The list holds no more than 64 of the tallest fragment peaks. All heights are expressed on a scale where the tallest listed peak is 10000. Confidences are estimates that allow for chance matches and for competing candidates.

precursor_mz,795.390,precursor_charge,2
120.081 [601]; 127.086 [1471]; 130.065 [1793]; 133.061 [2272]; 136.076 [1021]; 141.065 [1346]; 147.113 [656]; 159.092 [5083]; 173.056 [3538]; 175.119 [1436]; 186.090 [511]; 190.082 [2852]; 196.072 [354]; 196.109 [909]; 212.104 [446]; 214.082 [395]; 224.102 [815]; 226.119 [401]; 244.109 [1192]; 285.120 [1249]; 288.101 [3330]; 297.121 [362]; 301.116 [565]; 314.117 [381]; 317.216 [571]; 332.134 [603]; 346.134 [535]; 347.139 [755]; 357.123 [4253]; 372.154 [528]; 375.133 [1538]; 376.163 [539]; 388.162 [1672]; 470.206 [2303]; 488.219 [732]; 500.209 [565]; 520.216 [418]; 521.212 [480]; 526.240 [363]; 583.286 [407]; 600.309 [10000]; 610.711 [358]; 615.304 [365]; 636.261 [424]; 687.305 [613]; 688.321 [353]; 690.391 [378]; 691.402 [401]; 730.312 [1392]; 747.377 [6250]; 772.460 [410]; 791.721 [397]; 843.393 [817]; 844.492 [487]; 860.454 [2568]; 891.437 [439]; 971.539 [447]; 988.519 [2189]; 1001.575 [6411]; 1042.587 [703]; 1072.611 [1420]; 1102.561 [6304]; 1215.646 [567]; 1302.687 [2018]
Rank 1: [Carbamyl]-PM[Oxidation]SLNQLFPQAER
Confidence: probable
PTMs: carbamylation on the N-terminus and oxidation on M2; Elemental formula: C68H108N20O22S; Calculated mass: 1588.7668 Da; Intensity explained: 52%; Bonds covered: 9 of 12; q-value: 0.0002; Protein: UDP-N-acetylmuramoyl-L-alanyl-D-glutamate--2,6-diaminopimelate ligase (murE, Q59650); Residues: 2-14; Measured neutral mass: 1588.765 Da
Peaks accounted for: 120.081: imm F | 141.065: b1 | 175.119: y1 | 224.102: b2-CH4SO | 226.119: int. PQ | 288.101: b2 | 347.139: a3 | 357.123: b3-H2O | 375.133: b3 | 470.206: b4-H2O | 488.219: b4 | 583.286: y5-NH3 | 600.309: y5 | 730.312: b6 | 747.377: y6 | 860.454: y7 | 988.519: y8 | 1102.561: y9 | 1215.646: y10 | 1302.687: y11

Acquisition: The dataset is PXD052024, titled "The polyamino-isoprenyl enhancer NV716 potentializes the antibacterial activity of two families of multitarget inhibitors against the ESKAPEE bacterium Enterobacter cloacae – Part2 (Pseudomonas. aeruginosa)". Source organism: Pseudomonas aeruginosa BWHPSA046. The sample: strain: PAO1; material: total cell lysate; extract: streptavidin enrichment of desthiobiotin-clicked proteins. Proteolysis: trypsin. Instrument of acquisition: Q Exactive Plus. These are deconvoluted peaks, so an ion of higher charge, the precursor included, can appear at its 1+ m/z.